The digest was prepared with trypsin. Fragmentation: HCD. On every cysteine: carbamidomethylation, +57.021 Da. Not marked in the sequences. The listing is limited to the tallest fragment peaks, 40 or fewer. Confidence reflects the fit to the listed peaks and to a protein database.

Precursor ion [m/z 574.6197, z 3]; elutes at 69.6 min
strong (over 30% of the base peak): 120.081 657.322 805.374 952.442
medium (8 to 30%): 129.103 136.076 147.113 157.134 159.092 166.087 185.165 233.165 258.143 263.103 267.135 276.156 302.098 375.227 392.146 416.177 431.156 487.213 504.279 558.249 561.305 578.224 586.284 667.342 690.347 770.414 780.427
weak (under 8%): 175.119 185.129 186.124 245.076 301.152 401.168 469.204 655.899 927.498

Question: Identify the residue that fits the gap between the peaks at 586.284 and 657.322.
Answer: The residue matching the gap of 71.038 is alanine (A), residue mass 71.037.

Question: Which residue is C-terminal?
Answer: Lysine, K.

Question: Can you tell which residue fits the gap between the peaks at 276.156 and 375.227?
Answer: Delta = 99.071; match: valine (V) (residue mass 99.068).

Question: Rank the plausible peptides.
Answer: GKDDAVALFDEWVEK 0.99

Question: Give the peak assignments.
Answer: 120.08 -> F immonium, 129.10 -> y(1)-18, 147.11 -> y(1), 157.13 -> int. AL-28, 159.09 -> W immonium, 185.13 -> int. AL, 186.12 -> b(2), 245.08 -> int. DE, 258.14 -> y(2)-18, 263.10 -> int. FD, 276.16 -> y(2), 301.15 -> b(3), 302.10 -> int. DDA, 375.23 -> y(3), 392.15 -> int. FDE, 401.17 -> int. DDAV, 416.18 -> b(4), 431.16 -> int. DEW, 469.20 -> b(5)-18, 487.21 -> b(5), 561.31 -> y(4), 578.22 -> int. FDEW, 586.28 -> b(6), 657.32 -> b(7), 690.35 -> y(5), 805.37 -> y(6), 952.44 -> y(7)

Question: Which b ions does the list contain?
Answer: b2, b3, b4, b5, b6 and b7.

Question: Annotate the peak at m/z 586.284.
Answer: Peak m/z 586.284 -> b(6): the first 6 residues (GKDDAV), charge 1+.

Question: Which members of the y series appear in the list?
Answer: y1, y2, y3, y4, y5, y6 and y7.

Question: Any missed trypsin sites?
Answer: The sequence shows 1: after K2.